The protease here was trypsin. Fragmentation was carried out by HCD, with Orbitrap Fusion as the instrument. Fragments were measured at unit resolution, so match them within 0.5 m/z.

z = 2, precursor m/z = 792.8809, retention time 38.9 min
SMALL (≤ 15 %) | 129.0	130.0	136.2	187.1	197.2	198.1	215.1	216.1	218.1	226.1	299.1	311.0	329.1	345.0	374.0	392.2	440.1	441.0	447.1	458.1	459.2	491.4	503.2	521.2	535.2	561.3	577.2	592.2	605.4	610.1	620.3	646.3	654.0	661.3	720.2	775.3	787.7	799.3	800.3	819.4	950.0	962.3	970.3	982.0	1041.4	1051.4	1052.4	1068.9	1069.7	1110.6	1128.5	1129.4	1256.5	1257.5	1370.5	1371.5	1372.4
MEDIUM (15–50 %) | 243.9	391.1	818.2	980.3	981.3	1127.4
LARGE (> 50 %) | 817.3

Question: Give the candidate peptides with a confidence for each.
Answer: LTNEFYPQAEGSTK
Probability: 0.99
Other candidates: none found

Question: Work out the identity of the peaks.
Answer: 817.3 y8, 980.3 y9, 818.2 y8 M+1, 981.3 y9 M+1, 1127.4 y10, 1128.5 y10 M+1, 392.2 y4, 458.1 b4, 592.2 y6, 329.1 b3, 187.1 a2, 799.3 y8-H2O, 311.0 b3-H2O, 1256.5 y11, 521.2 y5, 215.1 b2, 129.0 y1-H2O, 440.1 b4-H2O, 1257.5 y11 M+1, 577.2 a5, 1370.5 y12, 503.2 y5-H2O, 197.2 b2-H2O, 962.3 y9-H2O, 720.2 y7, 459.2 b4 M+1

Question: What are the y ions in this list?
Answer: y4, y5, y6, y7, y8, y9, y10, y11 and y12.

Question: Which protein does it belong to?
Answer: Eukaryotic translation initiation factor 3 subunit B (eif3b, Q569Z1), residues 93 to 106.